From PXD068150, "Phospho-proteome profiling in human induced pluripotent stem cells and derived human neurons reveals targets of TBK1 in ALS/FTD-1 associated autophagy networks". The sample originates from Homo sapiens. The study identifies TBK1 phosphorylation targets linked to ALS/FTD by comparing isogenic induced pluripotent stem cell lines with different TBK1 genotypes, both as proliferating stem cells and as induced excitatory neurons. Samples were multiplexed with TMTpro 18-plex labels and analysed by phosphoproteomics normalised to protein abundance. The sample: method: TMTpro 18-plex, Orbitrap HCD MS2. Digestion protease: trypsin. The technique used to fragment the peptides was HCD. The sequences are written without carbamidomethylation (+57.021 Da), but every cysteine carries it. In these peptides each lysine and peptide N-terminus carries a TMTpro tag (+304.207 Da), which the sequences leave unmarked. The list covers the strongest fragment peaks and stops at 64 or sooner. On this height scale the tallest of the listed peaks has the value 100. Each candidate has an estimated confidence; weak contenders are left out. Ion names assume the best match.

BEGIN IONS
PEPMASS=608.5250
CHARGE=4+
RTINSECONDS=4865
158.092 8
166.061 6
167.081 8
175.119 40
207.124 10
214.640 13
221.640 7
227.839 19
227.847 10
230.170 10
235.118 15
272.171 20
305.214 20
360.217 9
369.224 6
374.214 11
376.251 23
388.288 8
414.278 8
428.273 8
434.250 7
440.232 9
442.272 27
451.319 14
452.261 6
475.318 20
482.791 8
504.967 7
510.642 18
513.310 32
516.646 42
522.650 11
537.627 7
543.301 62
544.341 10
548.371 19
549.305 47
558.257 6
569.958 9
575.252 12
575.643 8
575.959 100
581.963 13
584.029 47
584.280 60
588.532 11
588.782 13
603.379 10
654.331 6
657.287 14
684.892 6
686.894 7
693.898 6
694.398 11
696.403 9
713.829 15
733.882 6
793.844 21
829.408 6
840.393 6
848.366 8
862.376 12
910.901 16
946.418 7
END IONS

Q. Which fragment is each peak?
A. 175.12 (y1), 272.17 (y2), 428.27 (y3), 214.64 (y3^2+), 543.30 (y4), 558.26 (y9^2+), 442.27 (b1), 221.64 (b1^2+), 513.31 (b2), 374.21 (b4^2+), 158.09 (y1-17), 654.33 (y5-17), 840.39 (y7-17), 657.29 (y11-98^2+), 713.83 (y12-98^2+), 793.84 (y13-98^2+), 862.38 (y14-98^2+), 910.90 (y15-98^2+), 946.42 (y16-98^2+), 414.28 (a1), 584.03 (parent-98^4+), 305.21 (tag ion), 584.28 (parent-98^4+ isotope)

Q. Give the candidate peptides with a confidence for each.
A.
1. HAPHCLS[+79.9663]EEEGEQDRPR (99%)

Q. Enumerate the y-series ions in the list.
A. y1, y2, y3, y4 and y9.

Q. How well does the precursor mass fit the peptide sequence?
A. The calculated m/z comes out at 608.5250, for an error of 0.0 ppm.